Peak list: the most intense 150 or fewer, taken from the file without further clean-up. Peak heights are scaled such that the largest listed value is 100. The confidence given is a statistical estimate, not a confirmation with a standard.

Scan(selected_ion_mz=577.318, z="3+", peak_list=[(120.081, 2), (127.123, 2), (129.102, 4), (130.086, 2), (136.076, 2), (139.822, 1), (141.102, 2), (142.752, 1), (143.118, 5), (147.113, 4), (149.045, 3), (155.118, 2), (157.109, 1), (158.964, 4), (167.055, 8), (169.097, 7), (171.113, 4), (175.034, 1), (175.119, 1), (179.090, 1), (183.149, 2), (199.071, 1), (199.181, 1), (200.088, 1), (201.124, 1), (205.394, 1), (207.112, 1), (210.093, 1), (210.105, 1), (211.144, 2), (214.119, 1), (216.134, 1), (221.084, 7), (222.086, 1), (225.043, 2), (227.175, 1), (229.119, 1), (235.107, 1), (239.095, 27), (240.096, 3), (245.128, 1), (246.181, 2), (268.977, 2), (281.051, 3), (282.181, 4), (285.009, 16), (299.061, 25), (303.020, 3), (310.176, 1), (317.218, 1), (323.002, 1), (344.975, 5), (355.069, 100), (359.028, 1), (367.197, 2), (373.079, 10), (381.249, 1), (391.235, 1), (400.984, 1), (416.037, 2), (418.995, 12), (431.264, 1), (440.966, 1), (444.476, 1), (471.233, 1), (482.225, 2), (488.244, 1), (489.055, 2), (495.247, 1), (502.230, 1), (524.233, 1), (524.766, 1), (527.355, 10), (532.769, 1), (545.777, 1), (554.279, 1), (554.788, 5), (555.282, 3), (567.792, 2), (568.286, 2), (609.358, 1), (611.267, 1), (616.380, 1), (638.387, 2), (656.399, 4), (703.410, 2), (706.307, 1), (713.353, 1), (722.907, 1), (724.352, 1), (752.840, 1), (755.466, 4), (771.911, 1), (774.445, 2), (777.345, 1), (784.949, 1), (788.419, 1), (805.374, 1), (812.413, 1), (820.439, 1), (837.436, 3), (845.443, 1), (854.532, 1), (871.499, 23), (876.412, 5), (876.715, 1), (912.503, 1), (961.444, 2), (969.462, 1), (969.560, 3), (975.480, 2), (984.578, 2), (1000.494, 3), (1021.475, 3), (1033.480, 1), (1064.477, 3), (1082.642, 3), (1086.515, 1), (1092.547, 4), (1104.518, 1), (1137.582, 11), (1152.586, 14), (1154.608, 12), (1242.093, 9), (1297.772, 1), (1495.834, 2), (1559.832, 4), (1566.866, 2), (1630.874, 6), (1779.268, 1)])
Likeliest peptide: VADM[+15.9949]SKLDVVEPLAVK
Reliability: strong
Mods: oxidation on M4; Theoretical neutral mass: 1728.9332 Da; Intensity explained: 16%; Backbone bonds with an ion: 13 of 15; Protein match: Archaeal thermosome (thsA, A0A060HVX6); Protein positions: 490-505; Protein's organism: Nitrososphaera viennensis
Explained peaks:
y5	527.355
y15	1630.874
a2	143.118
b8	876.412
y7	755.466
y1-18	129.102
y1	147.113
y14	1559.832
y6	656.399
b2	171.113
y10	1082.642
y9	969.560
b9	975.480
y15-64	1566.866
y2	246.181
y6-18	638.387
y1-17	130.086
y14-64	1495.834
y3	317.218
y8	854.532
y13^2	722.907
y12	1297.772
b8-64	812.413
b9^2	488.244
y14-17^2	771.911

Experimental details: The biological material was derived from Nitrososphaera viennensis EN76. Conditions of this sample: strain: EN76; material: membrane fraction; medium: freshwater medium with ammonium chloride and pyruvate; setting: continuous bioreactor culture; extract: n-dodecyl-beta-D-maltoside solubilised membrane proteins, gel bands. The peptides come from proteins digested with trypsin. Instrument of acquisition: Q Exactive HF. These are deconvoluted peaks, so an ion of higher charge, the precursor included, can appear at its 1+ m/z.